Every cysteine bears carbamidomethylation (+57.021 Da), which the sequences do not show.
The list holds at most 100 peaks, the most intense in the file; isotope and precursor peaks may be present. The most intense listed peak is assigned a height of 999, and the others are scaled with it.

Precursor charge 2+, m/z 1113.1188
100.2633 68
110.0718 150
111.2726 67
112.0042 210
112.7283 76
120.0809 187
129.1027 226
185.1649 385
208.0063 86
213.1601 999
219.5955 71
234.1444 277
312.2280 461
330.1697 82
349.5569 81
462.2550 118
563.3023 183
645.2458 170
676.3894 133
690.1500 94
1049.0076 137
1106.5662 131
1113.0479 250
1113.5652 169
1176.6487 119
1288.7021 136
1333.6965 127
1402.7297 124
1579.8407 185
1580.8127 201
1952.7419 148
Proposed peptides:
#1 IVVIGANHAGTAAINFLTDLSK - very likely, 90%
Modifications: none | Molecular formula: C100H165N27O30 | Calculated mass: 2224.2216 Da | Mass error: +0.7 ppm | Matched intensity: 55% | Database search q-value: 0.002 | From protein: NADH oxidase (TPE_0842, S5ZYX1) | Position in protein: 16-37 | Precursor neutral mass: 2224.223 Da | Order not fixed by the main ion series: I1-V2, I4-F16, D19-L20, S21-K22
Peaks accounted for:
234.1444 → y2+
462.2550 → y4+
563.3023 → y5+
676.3894 → y6+
213.1601 → b2+
312.2280 → b3+
129.1027 → y1-H2O+
1333.6965 → y13-NH3+
185.1649 → a2+
110.0718 → H immonium
120.0809 → F immonium

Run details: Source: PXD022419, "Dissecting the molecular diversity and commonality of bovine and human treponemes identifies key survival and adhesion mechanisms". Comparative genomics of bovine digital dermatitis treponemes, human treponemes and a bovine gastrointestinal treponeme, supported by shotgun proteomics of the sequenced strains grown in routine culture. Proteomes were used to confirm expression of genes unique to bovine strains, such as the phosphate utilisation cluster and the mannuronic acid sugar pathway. Sample details: organism: Treponema pedis; material: cell pellet. For digestion, trypsin was used. Spectra were acquired on Q Exactive.